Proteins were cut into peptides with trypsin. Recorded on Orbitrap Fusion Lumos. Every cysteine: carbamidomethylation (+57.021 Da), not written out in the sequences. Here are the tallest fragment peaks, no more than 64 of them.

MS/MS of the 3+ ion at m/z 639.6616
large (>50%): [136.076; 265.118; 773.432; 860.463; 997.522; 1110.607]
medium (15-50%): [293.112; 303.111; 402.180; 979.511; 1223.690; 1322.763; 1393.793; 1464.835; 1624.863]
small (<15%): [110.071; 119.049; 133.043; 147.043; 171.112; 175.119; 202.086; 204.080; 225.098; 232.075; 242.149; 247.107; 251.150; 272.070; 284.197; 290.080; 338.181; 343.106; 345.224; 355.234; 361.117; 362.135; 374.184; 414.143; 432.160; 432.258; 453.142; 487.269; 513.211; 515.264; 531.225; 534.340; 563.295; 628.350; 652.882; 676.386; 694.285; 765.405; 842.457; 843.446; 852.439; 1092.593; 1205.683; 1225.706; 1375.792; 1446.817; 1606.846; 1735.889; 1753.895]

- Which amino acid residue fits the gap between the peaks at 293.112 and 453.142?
  It works out to 160.030, which fits cysteine (C) with carbamidomethylation (residue mass 160.031).

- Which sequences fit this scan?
  YECAAVILHSPLMSGLR
Assignment confidence: 0.99

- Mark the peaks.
  175.119 y1 | 345.224 y3 | 432.258 y4 | 563.295 y5 | 676.386 y6 | 773.432 y7 | 860.463 y8 | 997.522 y9 | 1110.607 y10 | 1223.690 y11 | 1322.763 y12 | 1393.793 y13 | 1464.835 y14 | 1624.863 y15 | 1753.895 y16 | 293.112 b2 | 453.142 b3 | 694.285 b6 | 842.457 y8-H2O | 979.511 y9-H2O | 1092.593 y10-H2O | 1205.683 y11-H2O | 652.882 y12-H2O^2 | 1375.792 y13-H2O | 1446.817 y14-H2O | 1606.846 y15-H2O | 1735.889 y16-H2O | 265.118 a2 | 171.112 int AV | 204.080 int CA-CO | 225.098 int HS | 232.075 int CA | 242.149 int AAV | 251.150 int LH | 272.070 int EC-H2O | 284.197 int AVI | 290.080 int EC | 303.111 int CAA | 338.181 int LHS | 343.106 int ECA-H2O | 355.234 int AAVI | 361.117 int ECA | 402.180 int CAAV | 110.071 immonium H | 133.043 immonium C(cam) | 136.076 immonium Y